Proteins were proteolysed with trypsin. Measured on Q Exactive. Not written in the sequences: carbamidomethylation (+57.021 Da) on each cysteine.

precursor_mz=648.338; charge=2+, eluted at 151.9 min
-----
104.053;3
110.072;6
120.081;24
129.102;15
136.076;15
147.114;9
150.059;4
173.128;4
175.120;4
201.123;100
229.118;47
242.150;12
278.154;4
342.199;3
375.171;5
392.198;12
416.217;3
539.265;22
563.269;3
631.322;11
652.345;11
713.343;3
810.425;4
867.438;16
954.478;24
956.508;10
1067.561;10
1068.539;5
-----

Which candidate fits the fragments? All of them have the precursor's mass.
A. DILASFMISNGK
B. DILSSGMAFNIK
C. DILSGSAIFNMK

Option C: DILSGSAIFNMK.

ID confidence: 0.99
Ion assignments: {"imm(M)": 104.053, "imm(F)": 120.081, "y1-H2O": 129.102, "y1": 147.114, "a2": 201.123, "b2": 229.118, "y2": 278.154, "b3": 342.199, "y3-NH3": 375.171, "y3": 392.198, "y4": 539.265, "y5": 652.345, "y7": 810.425, "y8": 867.438, "y9": 954.478, "y10": 1067.561}